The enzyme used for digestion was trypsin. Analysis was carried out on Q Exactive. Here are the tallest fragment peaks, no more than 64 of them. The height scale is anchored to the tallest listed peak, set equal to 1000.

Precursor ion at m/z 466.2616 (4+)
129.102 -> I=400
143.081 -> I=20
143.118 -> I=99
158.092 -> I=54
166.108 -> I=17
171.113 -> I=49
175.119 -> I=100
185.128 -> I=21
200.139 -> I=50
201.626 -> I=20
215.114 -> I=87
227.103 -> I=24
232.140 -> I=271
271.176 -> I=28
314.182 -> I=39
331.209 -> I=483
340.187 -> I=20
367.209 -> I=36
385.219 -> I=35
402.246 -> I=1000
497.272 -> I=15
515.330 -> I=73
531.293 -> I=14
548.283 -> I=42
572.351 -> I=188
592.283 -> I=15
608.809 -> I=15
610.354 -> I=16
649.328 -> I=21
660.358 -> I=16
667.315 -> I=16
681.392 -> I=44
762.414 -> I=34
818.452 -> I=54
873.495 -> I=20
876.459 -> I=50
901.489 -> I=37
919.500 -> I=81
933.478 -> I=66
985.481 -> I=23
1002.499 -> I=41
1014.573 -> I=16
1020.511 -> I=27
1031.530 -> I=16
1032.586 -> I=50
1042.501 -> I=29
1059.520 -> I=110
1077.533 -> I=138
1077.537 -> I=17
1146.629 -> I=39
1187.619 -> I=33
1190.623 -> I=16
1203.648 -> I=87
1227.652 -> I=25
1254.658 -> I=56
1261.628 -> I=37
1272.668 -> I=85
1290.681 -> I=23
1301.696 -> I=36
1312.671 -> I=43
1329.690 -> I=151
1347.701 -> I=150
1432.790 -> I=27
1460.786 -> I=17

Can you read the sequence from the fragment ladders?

For the precursor at m/z 466.2616 in charge state 4+, the neutral mass is 1861.017 Da.

Series: y; read from: C-terminus; start: water plus a proton (19.018):
y1 175.119: +156.101 = R
y2 232.140: +57.021 = G
y3 331.209: +99.069 = V
y4 402.246: +71.037 = A
y5 515.330: +113.084 = L/I
y6 572.351: +57.021 = G
Gap from the last y ion to MH+: 1289.67 = residues not identified by this step

b series, N-terminal residue first, counted from a proton (1.007):
b2 143.081: +142.074 = tentatively A + A
b3 271.176: +128.095 = K
b5 497.272: +226.096 = a gap that may be E + P (this step gives no order)
b6 610.354: +113.082 = L/I
b7 681.392: +71.038 = A
b8 818.452: +137.060 = H
b9 919.500: +101.048 = T
b10 1032.586: +113.086 = L/I
b11 1146.629: +114.043 = N
b12 1203.648: +57.019 = G
b13 1290.681: +87.033 = S
b14 1347.701: +57.020 = G
b15 1460.786: +113.085 = L/I

These steps get as far as {142.074}K{226.096}LAHTLNGSGLAVGR, leaving the gaps open. Mass does not tell L from I, so L stands for either.

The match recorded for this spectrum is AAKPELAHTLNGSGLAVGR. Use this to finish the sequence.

AA accounts for the 142.074 gap (calc. 142.074).
PE accounts for the 226.096 gap (calc. 226.095).
Calculated mass 1861.017 Da; observed 1861.017 Da.

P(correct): 0.99
Labelled peaks:
b2 143.081
internal GL-CO 143.118
y1-NH3 158.092
y3^2 166.108
internal GL 171.113
y1 175.119
internal LA 185.128
internal AK 200.139
y4^2 201.626
y2-NH3 215.114
internal PE 227.103
y2 232.140
b3 271.176
y3-NH3 314.182
y3 331.209
internal PEL 340.187
y4-NH3 385.219
y4 402.246
b5 497.272
y5 515.330
y16^3 531.293
internal PELAH 548.283
y6 572.351
b6 610.354
internal PELAHT 649.328
b7 681.392
b8 818.452
b9-H2O 901.489
b9 919.500
b10-H2O 1014.573
b10 1032.586
b11 1146.629
b12 1203.648
b13-H2O 1272.668
b13 1290.681
b14-H2O 1329.690
b14 1347.701
a15 1432.790
b15 1460.786